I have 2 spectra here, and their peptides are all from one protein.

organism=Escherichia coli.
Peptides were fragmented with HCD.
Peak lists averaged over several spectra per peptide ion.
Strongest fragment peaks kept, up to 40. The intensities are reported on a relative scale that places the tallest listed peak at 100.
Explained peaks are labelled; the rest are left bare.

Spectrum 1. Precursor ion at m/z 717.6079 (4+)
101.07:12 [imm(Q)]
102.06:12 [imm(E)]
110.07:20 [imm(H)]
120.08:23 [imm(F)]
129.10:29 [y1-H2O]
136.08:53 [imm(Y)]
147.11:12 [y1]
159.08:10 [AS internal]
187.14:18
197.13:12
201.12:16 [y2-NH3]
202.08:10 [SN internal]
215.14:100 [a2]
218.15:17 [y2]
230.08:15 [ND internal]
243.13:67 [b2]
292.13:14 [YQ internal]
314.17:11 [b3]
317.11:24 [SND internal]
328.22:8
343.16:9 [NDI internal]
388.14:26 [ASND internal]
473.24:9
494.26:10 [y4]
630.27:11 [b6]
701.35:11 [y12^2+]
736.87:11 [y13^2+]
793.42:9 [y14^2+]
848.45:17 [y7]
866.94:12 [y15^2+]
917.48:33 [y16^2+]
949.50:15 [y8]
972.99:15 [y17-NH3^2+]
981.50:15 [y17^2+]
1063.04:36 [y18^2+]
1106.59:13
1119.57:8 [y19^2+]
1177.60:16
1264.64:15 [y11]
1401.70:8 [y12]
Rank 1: LEASNDIYQTFIAHSIDTPEKFEAK
Conf.: confident, 99%

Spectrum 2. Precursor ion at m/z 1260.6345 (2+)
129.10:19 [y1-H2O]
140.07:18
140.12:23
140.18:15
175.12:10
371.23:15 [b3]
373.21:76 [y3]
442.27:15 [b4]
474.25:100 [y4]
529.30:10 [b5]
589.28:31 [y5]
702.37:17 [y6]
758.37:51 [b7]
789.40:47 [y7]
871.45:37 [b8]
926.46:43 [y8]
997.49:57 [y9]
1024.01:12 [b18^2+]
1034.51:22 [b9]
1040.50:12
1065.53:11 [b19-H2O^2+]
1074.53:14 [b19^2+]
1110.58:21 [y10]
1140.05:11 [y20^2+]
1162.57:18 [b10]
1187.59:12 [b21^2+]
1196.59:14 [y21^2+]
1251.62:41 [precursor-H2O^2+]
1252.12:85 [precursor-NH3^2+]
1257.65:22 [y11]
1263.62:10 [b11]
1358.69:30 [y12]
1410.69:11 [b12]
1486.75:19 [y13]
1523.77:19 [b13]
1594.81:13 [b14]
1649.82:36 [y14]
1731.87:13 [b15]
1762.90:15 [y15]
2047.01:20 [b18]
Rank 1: KLEASNDIYQTFIAHSIDTPEK
Conf.: confident, 99%

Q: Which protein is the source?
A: Cytochrome c-type protein TorC (torC, P33226).

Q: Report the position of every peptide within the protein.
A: KLEASNDIYQTFIAHSIDTPEK (93-114), LEASNDIYQTFIAHSIDTPEKFEAK (94-118).

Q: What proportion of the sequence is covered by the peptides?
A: Together they cover 26 out of 390 residues (7%).